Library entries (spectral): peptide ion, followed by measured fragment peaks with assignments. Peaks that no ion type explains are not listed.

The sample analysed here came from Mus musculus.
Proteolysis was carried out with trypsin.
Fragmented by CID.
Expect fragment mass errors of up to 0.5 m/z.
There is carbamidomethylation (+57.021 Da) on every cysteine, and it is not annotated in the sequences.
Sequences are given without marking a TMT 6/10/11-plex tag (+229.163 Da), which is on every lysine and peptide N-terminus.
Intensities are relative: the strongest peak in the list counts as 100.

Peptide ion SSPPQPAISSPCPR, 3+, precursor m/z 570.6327
* '504.3': 100 b8^2
* '492.8': 66 y9^2
* '447.6': 40 b7^2
* '529.1': 38 y4
* '726.2': 35 b5
* '703.1': 31 y6
* '582.3': 28 b10-18^2
* '547.7': 23 b9^2 or y10-18^2
* '363.6': 17 b5^2
* '616.1': 13 y5
* '816.1': 12 y7
* '538.5': 9 b9-18^2
* '727.2': 8 b5 M+1
* '704.1': 6 y6 M+1
* '530.0': 6 y4 M+1
* '617.1': 2 y5 M+1
* '816.9': 2 y7 M+1
* '894.4': 2 b7
* '404.0': 2 b2
Probability: 99%

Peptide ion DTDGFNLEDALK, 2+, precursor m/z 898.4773
* '561.1': 100 b3
* '1236.3': 83 b9
* '560.2': 77 y3
* '1235.4': 69 y9
* '889.5': 59 precursor-18^2
* '1237.3': 27 b9 M+1
* '376.2': 20 y1
* '804.2': 17 y5
* '675.2': 16 y4
* '1420.4': 15 b11
* '1451.6': 13 y11
* '1421.3': 13 b11 M+1
* '345.1': 12 b1
* '1031.4': 12 y7
* '992.1': 11 b7
* '489.2': 10 y2
* '879.1': 10 b6
* '765.1': 10 b5
* '1121.2': 9 b8
* '1350.3': 8 y10
* '561.9': 8 b3 M+1
* '917.3': 7 y6
* '1307.4': 6 b10
* '1452.4': 5 y11 M+1
* '446.1': 5 b2
* '993.1': 4 b7 M+1
* '1122.1': 4 b8 M+1
* '1308.5': 3 b10 M+1
Probability: 99%